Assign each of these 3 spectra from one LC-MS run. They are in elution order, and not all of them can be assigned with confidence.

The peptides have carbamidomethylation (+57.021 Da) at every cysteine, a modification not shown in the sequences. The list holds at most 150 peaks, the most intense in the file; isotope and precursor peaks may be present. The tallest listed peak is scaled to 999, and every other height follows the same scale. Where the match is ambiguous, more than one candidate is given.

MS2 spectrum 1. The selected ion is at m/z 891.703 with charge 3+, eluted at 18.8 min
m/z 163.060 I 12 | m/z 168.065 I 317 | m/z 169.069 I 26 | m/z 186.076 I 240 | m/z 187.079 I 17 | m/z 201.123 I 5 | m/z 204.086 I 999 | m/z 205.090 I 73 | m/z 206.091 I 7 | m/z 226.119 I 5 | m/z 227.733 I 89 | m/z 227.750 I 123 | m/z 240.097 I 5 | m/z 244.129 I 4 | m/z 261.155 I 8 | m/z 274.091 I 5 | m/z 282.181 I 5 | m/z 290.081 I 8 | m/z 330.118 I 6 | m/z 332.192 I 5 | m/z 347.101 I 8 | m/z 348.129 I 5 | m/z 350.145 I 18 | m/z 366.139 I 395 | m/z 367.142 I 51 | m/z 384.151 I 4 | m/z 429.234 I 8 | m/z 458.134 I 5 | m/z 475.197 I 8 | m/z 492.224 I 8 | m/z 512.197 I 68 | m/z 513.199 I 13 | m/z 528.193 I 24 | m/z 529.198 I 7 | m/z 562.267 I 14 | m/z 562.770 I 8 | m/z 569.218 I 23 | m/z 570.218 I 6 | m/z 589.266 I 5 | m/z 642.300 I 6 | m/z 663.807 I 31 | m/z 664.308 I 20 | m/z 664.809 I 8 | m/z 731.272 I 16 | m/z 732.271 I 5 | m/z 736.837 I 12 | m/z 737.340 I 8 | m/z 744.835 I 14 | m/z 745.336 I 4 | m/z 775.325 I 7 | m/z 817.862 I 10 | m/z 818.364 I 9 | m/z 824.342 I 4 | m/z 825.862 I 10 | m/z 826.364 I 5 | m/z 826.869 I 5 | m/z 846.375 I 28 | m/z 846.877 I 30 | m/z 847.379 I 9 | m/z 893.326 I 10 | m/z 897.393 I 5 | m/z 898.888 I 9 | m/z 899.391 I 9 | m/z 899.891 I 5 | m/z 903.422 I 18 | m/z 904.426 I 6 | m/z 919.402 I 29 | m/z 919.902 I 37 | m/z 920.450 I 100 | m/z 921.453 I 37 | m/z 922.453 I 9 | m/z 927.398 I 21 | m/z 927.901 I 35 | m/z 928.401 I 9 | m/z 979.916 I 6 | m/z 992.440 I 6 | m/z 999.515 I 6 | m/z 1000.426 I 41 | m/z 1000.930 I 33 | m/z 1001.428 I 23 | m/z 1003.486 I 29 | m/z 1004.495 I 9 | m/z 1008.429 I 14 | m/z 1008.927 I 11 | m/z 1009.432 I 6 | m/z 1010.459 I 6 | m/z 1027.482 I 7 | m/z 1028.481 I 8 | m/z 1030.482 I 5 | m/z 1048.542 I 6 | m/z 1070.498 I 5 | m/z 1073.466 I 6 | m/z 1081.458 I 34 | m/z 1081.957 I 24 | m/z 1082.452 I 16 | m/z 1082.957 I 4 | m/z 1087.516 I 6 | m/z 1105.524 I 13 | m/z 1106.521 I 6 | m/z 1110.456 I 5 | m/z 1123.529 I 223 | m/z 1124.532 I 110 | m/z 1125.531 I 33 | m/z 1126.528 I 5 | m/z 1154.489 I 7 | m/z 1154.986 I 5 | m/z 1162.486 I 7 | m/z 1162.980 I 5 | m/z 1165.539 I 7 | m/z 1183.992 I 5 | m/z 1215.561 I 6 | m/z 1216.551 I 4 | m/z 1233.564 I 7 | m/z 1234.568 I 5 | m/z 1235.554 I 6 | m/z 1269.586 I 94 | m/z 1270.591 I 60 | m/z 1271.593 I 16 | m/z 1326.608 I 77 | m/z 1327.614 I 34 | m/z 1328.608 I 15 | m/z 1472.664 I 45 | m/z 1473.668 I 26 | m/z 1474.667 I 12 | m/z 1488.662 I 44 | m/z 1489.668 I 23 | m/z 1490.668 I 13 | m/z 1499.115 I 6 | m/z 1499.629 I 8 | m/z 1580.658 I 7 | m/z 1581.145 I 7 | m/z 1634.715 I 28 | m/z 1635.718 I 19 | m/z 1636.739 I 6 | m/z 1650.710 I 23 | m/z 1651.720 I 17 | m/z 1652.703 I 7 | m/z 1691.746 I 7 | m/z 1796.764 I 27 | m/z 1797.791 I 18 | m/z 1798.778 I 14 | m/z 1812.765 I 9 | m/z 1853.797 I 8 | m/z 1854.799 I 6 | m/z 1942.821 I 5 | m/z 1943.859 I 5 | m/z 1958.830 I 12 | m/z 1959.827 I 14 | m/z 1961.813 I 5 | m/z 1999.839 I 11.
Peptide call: no peptide assigned

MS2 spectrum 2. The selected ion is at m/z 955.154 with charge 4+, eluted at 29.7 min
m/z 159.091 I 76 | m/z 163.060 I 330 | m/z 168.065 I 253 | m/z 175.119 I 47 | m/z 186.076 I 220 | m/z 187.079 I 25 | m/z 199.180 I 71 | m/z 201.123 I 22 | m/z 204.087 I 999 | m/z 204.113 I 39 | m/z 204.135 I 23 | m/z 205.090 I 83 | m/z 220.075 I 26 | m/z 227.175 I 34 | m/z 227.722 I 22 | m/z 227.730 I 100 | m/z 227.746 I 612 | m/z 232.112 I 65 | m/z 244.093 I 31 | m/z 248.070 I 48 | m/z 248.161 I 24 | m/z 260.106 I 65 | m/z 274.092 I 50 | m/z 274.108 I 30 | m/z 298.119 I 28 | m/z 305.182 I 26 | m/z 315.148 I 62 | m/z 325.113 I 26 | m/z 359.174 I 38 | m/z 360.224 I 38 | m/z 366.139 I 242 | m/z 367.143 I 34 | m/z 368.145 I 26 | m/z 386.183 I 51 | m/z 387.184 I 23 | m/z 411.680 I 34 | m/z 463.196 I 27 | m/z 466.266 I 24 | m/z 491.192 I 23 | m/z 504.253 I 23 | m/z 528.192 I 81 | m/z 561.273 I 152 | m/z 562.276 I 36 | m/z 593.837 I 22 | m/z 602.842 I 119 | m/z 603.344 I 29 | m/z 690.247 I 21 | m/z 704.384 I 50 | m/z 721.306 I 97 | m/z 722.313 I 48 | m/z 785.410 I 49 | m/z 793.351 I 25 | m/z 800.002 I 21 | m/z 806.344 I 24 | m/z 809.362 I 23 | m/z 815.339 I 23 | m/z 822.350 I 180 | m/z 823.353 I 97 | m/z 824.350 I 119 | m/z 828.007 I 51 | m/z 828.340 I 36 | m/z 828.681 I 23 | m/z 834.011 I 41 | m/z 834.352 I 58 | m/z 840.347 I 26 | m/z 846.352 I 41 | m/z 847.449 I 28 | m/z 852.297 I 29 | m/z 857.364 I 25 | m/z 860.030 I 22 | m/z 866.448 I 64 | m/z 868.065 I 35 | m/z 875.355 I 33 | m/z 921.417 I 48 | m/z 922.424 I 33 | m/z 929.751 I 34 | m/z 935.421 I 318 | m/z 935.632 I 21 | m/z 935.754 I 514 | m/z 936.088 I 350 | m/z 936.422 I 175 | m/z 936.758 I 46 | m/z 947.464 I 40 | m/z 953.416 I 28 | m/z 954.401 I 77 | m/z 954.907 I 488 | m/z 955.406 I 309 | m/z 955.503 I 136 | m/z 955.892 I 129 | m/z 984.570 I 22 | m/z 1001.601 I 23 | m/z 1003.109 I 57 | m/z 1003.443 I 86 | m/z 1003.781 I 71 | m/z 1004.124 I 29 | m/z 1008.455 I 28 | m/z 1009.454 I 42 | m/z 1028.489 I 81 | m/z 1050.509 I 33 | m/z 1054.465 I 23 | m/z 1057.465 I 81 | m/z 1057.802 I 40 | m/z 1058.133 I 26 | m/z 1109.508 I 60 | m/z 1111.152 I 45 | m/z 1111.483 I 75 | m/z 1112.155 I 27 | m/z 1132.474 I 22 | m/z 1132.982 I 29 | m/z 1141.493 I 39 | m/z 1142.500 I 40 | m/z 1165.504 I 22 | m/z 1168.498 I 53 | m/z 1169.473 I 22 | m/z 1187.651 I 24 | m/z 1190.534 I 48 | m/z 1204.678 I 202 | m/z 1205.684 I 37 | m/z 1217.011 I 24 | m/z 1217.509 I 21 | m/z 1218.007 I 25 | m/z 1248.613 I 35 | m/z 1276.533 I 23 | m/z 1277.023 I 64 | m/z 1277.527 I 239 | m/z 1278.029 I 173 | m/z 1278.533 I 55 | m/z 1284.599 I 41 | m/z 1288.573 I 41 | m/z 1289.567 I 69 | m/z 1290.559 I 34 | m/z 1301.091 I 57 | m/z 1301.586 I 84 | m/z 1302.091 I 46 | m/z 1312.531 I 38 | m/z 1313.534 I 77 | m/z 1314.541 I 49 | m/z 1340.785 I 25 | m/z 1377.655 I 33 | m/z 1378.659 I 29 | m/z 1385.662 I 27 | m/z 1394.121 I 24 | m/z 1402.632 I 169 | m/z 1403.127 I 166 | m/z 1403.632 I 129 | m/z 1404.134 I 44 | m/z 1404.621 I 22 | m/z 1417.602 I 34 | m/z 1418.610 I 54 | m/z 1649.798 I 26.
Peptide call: ILDQACGTDN(HexNAc2Hex5)QTYASSCHLFATK
Assignment confidence: probable
Mods: an N-glycan of composition HexNAc2Hex5 on N10; Molecular formula: C155H245N33O74S2; Bond coverage: 7 of 22
Peak annotations: 168.065 HexNAc-2H2O oxonium, 186.076 HexNAc-H2O oxonium, 187.079 HexNAc-H2O oxonium 13C, 199.180 a2, 204.087 HexNAc oxonium, 205.090 HexNAc oxonium 13C, 227.175 b2, 248.161 y2, 366.139 HexHexNAc oxonium, 367.143 HexHexNAc oxonium 13C, 466.266 y4, 528.192 Hex2HexNAc oxonium, 561.273 y10(2+), 935.421 Y1(3+), 935.754 Y1(3+) 13C, 936.088 Y1(3+) 13C2, 936.422 Y1(3+) 13C3, 1003.109 Y2(3+), 1003.443 Y2(3+) 13C, 1003.781 Y2(3+) 13C2, 1004.124 Y2(3+) 13C3, 1050.509 y9, 1057.465 y19-18(2+), 1111.152 Y4(3+), 1111.483 Y4(3+) 13C, 1168.498 b21-18(2+), 1284.599 y11, 1301.091 Y0(2+), 1301.586 Y0(2+) 13C, 1302.091 Y0(2+) 13C2, 1385.662 y12, 1402.632 Y1(2+), 1403.127 Y1(2+) 13C, 1403.632 Y1(2+) 13C2, 1404.134 Y1(2+) 13C3

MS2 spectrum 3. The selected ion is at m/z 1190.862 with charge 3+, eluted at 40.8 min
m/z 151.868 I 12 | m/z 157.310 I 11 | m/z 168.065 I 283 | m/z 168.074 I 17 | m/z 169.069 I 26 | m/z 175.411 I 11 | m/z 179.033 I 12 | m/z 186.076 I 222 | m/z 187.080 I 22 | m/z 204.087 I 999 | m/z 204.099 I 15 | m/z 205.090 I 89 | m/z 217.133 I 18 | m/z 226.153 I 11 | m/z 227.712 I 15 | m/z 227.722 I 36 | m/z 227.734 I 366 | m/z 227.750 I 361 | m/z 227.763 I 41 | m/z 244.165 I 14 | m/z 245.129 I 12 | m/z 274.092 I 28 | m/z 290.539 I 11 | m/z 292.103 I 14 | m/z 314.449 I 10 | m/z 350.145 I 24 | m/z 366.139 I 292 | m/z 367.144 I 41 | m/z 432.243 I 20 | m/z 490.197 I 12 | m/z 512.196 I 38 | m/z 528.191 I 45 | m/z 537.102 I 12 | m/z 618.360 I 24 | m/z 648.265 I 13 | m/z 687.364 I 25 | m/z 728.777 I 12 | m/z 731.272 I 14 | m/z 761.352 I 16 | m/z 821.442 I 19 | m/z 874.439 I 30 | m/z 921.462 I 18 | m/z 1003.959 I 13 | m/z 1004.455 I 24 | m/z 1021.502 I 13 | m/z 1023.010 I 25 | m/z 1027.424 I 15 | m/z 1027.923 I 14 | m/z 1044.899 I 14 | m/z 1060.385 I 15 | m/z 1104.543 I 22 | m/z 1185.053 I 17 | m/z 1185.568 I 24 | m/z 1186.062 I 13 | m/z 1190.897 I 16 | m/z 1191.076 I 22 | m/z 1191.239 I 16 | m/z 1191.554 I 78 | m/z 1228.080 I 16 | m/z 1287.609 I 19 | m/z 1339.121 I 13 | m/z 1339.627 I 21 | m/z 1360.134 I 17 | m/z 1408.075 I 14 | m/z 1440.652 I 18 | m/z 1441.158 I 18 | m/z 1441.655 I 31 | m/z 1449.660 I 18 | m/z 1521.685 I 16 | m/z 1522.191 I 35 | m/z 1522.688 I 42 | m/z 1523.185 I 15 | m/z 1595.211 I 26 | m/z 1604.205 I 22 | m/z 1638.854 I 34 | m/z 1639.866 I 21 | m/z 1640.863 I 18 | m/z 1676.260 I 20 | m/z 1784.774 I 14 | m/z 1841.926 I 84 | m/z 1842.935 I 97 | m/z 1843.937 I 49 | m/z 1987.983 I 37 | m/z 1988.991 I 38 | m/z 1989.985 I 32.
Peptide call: MTQESALIFPFLNK plus an N-glycan near 1931 Da; its composition is open, taking the precursor as the M+1 isotope peak
Assignment confidence: probable
Peak annotations: 168.065 HexNAc-2H2O oxonium, 169.069 HexNAc-2H2O oxonium 13C, 186.076 HexNAc-H2O oxonium, 187.080 HexNAc-H2O oxonium 13C, 204.087 HexNAc oxonium, 205.090 HexNAc oxonium 13C, 217.133 internal-FP-28, 245.129 internal-FP, 366.139 HexHexNAc oxonium, 367.144 HexHexNAc oxonium 13C, 490.197 b4, 512.196 HexHexNAcFuc oxonium, 528.191 Hex2HexNAc oxonium, 618.360 y5, 648.265 b6, 761.352 b7, 874.439 b8, 1021.502 b9, 1023.010 Y2(2+), 1185.053 Y4(2+), 1638.854 Y0, 1639.866 Y0 13C, 1640.863 Y0 13C2, 1841.926 Y1, 1842.935 Y1 13C, 1843.937 Y1 13C2, 1987.983 Y1+Fuc, 1988.991 Y1+Fuc 13C, 1989.985 Y1+Fuc 13C2

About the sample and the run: Proteolysis was carried out with trypsin. MS2 fragmentation method: HCD.